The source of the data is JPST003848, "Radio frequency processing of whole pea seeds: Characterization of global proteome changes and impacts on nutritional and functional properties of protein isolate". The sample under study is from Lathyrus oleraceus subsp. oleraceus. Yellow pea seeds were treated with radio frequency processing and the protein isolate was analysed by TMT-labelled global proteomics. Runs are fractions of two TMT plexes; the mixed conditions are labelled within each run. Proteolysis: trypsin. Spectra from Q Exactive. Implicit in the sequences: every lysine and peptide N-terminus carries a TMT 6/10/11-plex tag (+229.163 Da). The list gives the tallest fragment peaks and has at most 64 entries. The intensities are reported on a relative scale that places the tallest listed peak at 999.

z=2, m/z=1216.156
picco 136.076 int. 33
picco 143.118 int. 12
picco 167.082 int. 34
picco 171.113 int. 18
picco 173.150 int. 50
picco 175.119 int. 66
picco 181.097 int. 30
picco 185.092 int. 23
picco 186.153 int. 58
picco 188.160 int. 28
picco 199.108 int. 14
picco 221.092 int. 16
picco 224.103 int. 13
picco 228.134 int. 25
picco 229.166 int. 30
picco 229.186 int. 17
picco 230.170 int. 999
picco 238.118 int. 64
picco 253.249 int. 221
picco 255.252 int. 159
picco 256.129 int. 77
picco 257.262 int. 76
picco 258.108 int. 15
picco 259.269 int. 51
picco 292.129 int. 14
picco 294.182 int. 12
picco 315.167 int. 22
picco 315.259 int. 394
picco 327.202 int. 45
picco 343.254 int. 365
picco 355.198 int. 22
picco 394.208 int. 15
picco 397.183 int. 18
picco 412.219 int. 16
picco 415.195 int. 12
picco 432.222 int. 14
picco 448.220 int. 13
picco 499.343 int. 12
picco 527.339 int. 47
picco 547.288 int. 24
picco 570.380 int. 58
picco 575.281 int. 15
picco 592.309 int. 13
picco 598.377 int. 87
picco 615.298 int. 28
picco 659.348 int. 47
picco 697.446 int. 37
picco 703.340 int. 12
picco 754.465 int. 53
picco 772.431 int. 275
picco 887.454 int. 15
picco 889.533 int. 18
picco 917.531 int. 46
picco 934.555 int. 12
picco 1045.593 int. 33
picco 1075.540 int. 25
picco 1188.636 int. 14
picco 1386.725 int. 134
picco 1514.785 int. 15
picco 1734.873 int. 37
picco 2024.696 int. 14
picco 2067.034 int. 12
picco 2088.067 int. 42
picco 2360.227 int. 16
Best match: IPSAVGYQPTLSTDLGGLQER
Reliability: secure, 99%
Intensity explained: 78%
Bonds covered: 14 of 20
Source protein: ATP synthase subunit beta (KIW84_065960, A0A9D4WEE2)
Position in protein: 366-386
Organism: Pisum sativum
Observed mass: 2430.297 Da
Marked peaks:
175.119,y1 +R
432.222,y3 +QE
659.348,y6 +GGL
772.431,y7 +L
887.454,y8 +D
1075.540,y10 +ST
1188.636,y11 +L
1386.725,y13 +PT
1514.785,y14 +Q
1734.873,y16 +GY
343.254,b1 +I
527.339,b3 +PS
598.377,b4 +A
697.446,b5 +V
754.465,b6 +G
917.531,b7 +Y
1045.593,b8 +Q
415.195,y3-NH3
315.259,a1
499.343,a3
570.380,a4
889.533,a7
143.118,int. AV-CO
167.082,int. PS-H2O
171.113,int. AV
181.097,int. PT-H2O
185.092,int. PS
199.108,int. PT
221.092,int. GY
228.134,int. AVG
238.118,int. PSA-H2O
256.129,int. PSA
258.108,int. QE
292.129,int. YQ
315.167,int. SAVG
355.198,int. PSAV
412.219,int. PSAVG
448.220,int. VGYQ
575.281,int. PSAVGY
615.298,int. PTLSTD
136.076,immonium Y
230.170,intact tag